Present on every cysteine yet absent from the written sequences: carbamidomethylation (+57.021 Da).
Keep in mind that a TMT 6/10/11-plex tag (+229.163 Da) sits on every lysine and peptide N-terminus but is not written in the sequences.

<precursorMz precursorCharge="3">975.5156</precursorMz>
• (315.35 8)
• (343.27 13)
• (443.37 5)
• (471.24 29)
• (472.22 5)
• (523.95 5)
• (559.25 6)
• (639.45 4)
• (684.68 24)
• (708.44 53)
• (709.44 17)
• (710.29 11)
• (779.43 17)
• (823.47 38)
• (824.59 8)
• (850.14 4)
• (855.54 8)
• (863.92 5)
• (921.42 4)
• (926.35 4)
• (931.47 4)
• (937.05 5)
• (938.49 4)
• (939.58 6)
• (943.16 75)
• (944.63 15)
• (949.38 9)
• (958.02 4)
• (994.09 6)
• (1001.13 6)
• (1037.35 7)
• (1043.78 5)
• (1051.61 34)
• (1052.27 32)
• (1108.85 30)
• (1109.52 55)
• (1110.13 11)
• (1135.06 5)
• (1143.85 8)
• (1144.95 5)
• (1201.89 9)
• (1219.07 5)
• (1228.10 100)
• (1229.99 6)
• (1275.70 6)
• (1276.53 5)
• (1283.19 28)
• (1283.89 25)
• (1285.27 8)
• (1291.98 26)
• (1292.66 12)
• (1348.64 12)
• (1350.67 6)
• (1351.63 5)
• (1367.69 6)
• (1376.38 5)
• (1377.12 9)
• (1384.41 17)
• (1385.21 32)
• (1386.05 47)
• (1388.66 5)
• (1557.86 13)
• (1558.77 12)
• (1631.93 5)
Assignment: IQPAAGSAASQRPPYYVDDANFK
Estimated confidence: confident
Modified residues: only the fixed ones
Elemental formula: C126[13C]8H204N32[15N]2O39
Intensity explained: 51%
Backbone bonds with an ion: 9 of 22
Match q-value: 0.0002
Peaks accounted for:
| m/z | ion |
|---|---|
| 1228.10 | y21++ |
| 1109.52 | b19++ |
| 708.44 | y4 |
| 823.47 | y5 |
| 1051.61 | b18++ |
| 471.24 | b2 |
| 1291.98 | y22++ |
| 684.68 | b12++ |
| 779.43 | y11++ |
| 709.44 | y4 M+1 |
| 944.63 | b16++ |
| 1557.86 | y11 |
| 343.27 | b1 |
| 1558.77 | y11 M+1 |
| 1201.89 | b21++ |
| 1143.85 | y19++ |
| 315.35 | a1 |
| 824.59 | y5 M+1 |
| 1367.69 | b12 |
| 994.09 | b17++ |
| 472.22 | b2 M+1 |
| 443.37 | a2 |
| 938.49 | y6 |
| 639.45 | b4 |

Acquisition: Material from Paratrimastix pyriformis was analysed. The sample: material: cells; tmt channels: differential centrifugation subcellular fractions (LOPIT). The proteins were cleaved with trypsin. The fragmentation method was CID, and the measurements were made on Orbitrap Fusion. Fragment masses are of low resolution, good to about 0.5 m/z.